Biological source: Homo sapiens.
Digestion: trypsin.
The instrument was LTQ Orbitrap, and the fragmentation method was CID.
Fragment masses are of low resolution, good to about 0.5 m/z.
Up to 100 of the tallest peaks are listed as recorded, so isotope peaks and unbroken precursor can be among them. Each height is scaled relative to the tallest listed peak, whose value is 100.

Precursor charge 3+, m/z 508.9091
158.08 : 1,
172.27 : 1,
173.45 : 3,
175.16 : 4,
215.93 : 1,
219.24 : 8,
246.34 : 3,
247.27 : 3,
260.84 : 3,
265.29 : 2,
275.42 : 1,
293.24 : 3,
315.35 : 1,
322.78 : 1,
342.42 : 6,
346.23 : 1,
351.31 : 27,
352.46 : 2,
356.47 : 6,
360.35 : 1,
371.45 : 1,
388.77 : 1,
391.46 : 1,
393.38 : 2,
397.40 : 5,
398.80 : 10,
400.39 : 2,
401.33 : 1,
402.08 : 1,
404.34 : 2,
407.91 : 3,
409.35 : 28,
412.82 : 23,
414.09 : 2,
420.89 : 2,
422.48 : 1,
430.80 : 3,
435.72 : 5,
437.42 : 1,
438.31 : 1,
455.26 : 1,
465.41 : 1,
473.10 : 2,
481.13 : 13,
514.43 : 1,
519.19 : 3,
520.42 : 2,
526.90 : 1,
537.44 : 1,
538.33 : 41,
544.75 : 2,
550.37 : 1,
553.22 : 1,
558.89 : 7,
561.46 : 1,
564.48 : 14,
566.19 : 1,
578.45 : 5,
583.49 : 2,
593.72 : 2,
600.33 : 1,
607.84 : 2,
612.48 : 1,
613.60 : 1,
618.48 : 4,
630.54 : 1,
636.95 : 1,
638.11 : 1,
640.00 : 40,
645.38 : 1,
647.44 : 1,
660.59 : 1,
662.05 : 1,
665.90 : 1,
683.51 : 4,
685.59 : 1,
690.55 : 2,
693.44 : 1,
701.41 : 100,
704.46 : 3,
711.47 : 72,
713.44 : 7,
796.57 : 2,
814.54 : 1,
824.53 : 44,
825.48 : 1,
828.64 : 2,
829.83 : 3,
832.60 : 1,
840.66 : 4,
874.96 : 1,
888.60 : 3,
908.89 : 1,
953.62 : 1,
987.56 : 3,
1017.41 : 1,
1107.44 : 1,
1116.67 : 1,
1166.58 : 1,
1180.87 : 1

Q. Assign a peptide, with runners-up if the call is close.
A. VFLGM[Oxidation]FLYEYAR - 99%

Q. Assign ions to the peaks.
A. 175.16 y1, 246.34 y2, 409.35 y3, 538.33 y4, 701.41 y5, 351.31 y5++, 407.91 y6++, 481.13 y7++, 640.00 y10++, 713.44 y11++, 247.27 b2, 564.48 b5, 711.47 b6, 356.47 b6++, 824.53 b7, 412.82 b7++, 987.56 b8, 558.89 b9++, 398.80 y6-H2O++, 704.46 y11-H2O++, 219.24 a2, 825.48 b7 isotope